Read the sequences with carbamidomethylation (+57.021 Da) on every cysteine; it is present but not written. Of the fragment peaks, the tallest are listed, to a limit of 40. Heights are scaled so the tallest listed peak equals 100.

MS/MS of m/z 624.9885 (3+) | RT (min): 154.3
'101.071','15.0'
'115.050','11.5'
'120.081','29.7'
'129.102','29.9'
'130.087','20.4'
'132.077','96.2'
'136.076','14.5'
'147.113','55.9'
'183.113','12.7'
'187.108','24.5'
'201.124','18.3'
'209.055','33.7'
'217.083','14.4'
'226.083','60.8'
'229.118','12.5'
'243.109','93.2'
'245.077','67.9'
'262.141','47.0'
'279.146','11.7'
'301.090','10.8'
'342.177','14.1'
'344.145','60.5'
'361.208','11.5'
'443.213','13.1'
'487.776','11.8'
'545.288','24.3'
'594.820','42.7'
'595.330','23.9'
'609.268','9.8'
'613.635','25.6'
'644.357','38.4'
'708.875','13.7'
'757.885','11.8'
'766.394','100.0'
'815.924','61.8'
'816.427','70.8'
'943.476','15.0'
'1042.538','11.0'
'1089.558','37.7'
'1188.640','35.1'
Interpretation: [+43.0058]-AQVDEVVDIMRVNVDK 0.99
Modifications: carbamylation on the N-terminus
Explained intensity: 74%
Bond coverage: 11 of 15
Peaks accounted for: 147.113 (y1) | 262.141 (y2) | 361.208 (y3) | 487.776 (y8(2+)) | 545.288 (y9(2+)) | 1188.640 (y10) | 594.820 (y10(2+)) | 644.357 (y11(2+)) | 708.875 (y12(2+)) | 766.394 (y13(2+)) | 815.924 (y14(2+)) | 115.050 (b1) | 243.109 (b2) | 342.177 (b3) | 129.102 (y1-H2O) | 130.087 (y1-NH3) | 279.146 (y5-NH3(2+)) | 757.885 (y13-NH3(2+)) | 226.083 (b2-NH3) | 201.124 (internal EV-CO) | 217.083 (internal DE-CO) | 229.118 (internal EV) | 245.077 (internal DE) | 344.145 (internal VDE) | 443.213 (internal VDEV) | 101.071 (imm Q) | 816.427 (y14(2+) isotope)

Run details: The sample was obtained from Homo sapiens. Sample details: method: Q Exactive, LC-MS/MS. Note that fragmentation was by HCD.